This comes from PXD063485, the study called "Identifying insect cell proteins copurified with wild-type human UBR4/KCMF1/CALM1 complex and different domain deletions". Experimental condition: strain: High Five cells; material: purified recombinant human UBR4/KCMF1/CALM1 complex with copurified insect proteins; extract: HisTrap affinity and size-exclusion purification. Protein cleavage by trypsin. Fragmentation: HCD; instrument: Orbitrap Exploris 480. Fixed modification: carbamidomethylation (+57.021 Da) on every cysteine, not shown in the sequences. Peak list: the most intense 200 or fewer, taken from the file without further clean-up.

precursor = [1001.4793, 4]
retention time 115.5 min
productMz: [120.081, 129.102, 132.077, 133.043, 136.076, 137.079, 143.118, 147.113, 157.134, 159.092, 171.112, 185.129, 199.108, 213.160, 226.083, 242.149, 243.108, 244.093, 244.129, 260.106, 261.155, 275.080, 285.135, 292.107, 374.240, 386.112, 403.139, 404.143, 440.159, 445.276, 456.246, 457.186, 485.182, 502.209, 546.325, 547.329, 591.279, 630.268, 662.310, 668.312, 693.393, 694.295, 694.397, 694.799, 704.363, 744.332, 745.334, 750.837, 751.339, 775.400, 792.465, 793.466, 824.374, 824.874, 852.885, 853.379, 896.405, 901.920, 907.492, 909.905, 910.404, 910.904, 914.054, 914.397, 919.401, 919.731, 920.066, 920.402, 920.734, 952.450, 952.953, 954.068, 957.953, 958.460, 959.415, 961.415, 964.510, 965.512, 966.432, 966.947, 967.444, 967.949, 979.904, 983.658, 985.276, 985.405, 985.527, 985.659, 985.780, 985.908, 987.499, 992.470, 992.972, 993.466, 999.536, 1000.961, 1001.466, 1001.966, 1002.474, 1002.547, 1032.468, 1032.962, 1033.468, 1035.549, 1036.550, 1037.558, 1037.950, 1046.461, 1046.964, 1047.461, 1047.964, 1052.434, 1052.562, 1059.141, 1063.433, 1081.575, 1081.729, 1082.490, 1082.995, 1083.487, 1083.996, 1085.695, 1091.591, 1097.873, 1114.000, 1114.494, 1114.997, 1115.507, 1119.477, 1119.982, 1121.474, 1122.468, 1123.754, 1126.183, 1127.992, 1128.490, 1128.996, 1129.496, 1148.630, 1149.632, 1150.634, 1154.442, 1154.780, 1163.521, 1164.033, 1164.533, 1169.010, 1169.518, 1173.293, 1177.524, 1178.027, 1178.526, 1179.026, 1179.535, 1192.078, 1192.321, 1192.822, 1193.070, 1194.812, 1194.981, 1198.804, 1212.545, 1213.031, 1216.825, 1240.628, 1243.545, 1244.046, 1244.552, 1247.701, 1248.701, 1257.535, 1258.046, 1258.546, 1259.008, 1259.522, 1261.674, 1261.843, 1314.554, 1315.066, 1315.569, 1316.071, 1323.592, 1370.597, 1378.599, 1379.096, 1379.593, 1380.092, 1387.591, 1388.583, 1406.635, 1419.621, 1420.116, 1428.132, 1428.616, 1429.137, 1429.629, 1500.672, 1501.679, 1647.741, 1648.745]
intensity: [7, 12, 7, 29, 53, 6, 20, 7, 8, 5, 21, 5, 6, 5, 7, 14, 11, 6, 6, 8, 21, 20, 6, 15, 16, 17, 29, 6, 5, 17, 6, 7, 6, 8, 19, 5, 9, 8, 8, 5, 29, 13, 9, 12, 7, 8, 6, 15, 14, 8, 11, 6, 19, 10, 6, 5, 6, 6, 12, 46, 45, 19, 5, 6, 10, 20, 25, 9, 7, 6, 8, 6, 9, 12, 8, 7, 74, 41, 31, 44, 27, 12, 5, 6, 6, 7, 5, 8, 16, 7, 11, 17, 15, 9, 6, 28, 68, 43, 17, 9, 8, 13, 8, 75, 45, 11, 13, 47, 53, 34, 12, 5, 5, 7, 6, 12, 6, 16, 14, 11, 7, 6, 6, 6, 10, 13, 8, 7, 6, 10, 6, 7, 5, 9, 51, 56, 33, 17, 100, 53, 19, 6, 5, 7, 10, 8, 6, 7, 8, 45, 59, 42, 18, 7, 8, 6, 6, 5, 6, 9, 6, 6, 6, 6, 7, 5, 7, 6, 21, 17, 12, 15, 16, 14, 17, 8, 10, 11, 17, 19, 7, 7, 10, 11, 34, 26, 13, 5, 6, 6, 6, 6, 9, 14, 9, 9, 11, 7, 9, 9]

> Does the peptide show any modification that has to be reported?
Modifications to report: none.

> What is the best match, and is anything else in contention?
GLAYCEQHYHQLFGNLCYVCNQVIAGDVFTALNK (0.90)

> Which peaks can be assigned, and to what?
120.081 imm F; 129.102 y1-H2O+; 133.043 imm C(cam); 136.076 imm Y; 137.079 imm Y isotope; 143.118 a2+; 147.113 y1+; 157.134 LA-CO internal; 171.112 b2+; 185.129 LA internal; 213.160 VI internal; 242.149 b3+; 243.108 NQ internal; 244.093 AGD internal; 244.129 y2-NH3+; 260.106 VC internal; 261.155 y2+; 275.080 CN internal; 374.240 y3+; 403.139 CNQ internal; 404.143 CNQ internal isotope; 445.276 y4+; 502.209 VCNQ internal; 546.325 y5+; 547.329 y5+ isotope; 630.268 b10++; 693.393 y6+; 694.295 b6+; 694.397 y6+ isotope; 750.837 b12++; 751.339 b12++ isotope; 792.465 y7+; 793.466 y7+ isotope; 824.374 b13++; 824.874 b13++ isotope; 852.885 b14++; 907.492 y8+; 909.905 b15++; 910.404 b15++ isotope; 910.904 b15++ 2nd isotope; 919.401 b22+++; 919.731 b22+++ isotope; 920.066 b22+++ 2nd isotope; 920.402 b22+++ 3rd isotope; 959.415 b8+; 964.510 y9+; 965.512 y9+ isotope; 1035.549 y10+; 1036.550 y10+ isotope; 1037.558 y10+ 2nd isotope; 1037.950 b17-NH3++; 1046.461 b17++; 1046.964 b17++ isotope; 1047.461 b17++ 2nd isotope; 1047.964 b17++ 3rd isotope; 1119.477 b18-NH3++; 1119.982 b18-NH3++ isotope; 1122.468 b9+; 1127.992 b18++; 1128.490 b18++ isotope; 1128.996 b18++ 2nd isotope; 1129.496 b18++ 3rd isotope; 1148.630 y11+; 1149.632 y11+ isotope; 1150.634 y11+ 2nd isotope; 1169.010 b19-NH3++; 1169.518 b19-NH3++ isotope; 1177.524 b19++; 1178.027 b19++ isotope; 1178.526 b19++ 2nd isotope; 1179.026 b19++ 3rd isotope; 1247.701 y12+; 1248.701 y12+ isotope; 1257.535 b20++; 1258.046 b20++ isotope; 1258.546 b20++ 2nd isotope; 1314.554 b21++; 1315.066 b21++ isotope; 1315.569 b21++ 2nd isotope; 1316.071 b21++ 3rd isotope; 1378.599 b22++; 1379.096 b22++ isotope; 1379.593 b22++ 2nd isotope; 1380.092 b22++ 3rd isotope; 1387.591 b11+; 1388.583 b11+ isotope; 1419.621 b23-NH3++; 1420.116 b23-NH3++ isotope; 1428.132 b23++; 1500.672 b12+; 1501.679 b12+ isotope; 1647.741 b13+; 1648.745 b13+ isotope

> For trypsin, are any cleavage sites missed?
No, none.